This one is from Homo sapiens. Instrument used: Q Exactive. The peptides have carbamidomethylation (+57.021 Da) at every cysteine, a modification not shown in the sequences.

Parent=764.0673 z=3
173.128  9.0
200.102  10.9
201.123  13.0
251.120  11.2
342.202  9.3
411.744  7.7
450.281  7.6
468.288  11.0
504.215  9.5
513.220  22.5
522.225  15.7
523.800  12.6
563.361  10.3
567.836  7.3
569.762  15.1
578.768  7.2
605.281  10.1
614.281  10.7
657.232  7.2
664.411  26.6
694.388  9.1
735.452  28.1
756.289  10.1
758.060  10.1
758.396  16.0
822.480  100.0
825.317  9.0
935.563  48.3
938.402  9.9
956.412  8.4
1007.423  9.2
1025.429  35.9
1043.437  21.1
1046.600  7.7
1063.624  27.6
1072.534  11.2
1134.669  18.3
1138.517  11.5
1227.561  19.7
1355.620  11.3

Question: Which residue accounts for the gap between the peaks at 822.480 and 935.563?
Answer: The gap comes to 113.083. The residue that fits is leucine or isoleucine (L/I), residue mass 113.084.

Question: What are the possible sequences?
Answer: ETEHCVSLSLAQLSATIFRK, high, 99%

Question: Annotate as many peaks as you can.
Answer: 173.128 internal SL-CO, 200.102 internal AQ, 201.123 internal SL, 411.744 y7(2+), 450.281 y3, 468.288 y8(2+), 513.220 b9-H2O(2+), 522.225 b9(2+), 523.800 y9-NH3(2+), 563.361 y4, 567.836 y10(2+), 569.762 b10-H2O(2+), 578.768 b10(2+), 605.281 b11-H2O(2+), 614.281 b11(2+), 657.232 b5, 664.411 y5, 735.452 y6, 756.289 b6, 758.060 precursor-H2O(3+), 758.396 precursor-NH3(3+), 822.480 y7, 825.317 b7-H2O, 935.563 y8, 938.402 b8-H2O, 956.412 b8, 1025.429 b9-H2O, 1043.437 b9, 1046.600 y9-NH3, 1063.624 y9, 1072.534 b19(2+), 1134.669 y10, 1138.517 b10-H2O, 1227.561 b11, 1355.620 b12

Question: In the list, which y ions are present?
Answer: y3, y4, y5, y6, y7, y8, y9 and y10.

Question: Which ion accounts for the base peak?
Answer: Ion y7 is the peak at m/z 822.480: the last 7 residues (SATIFRK), charge 1+.

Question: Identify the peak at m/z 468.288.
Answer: mz=468.288; ion=y8(2+); description=the last 8 residues (LSATIFRK), charge 2+